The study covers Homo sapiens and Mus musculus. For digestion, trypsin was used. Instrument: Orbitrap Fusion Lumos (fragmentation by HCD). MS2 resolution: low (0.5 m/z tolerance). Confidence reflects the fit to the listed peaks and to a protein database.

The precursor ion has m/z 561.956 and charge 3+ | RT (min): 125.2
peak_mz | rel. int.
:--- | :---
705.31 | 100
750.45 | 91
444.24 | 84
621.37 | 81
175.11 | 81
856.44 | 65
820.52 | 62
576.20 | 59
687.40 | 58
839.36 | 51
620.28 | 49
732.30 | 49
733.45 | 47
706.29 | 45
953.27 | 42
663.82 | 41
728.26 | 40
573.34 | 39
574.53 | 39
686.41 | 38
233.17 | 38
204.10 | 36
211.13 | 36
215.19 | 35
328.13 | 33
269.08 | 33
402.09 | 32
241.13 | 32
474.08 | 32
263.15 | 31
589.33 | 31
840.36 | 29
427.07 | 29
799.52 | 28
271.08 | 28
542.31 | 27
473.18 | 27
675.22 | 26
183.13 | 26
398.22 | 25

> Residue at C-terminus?
Arginine, symbol R.

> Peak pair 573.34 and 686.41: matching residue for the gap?
The gap amounts to 113.07; the matching residue is leucine or isoleucine (L/I) at residue mass 113.08.

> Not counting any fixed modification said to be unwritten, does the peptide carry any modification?
Yes, the peptide bears N-ethylmaleimide on C1.

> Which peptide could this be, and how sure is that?
C(+125.05)SGVEHFILEVIGR (high, 99%)

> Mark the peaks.
* 444.24 = y4
* 175.11 = y1
* 728.26 = y13++
* 573.34 = y5
* 686.41 = y6
* 474.08 = y8++
* 799.52 = y7
* 542.31 = y9++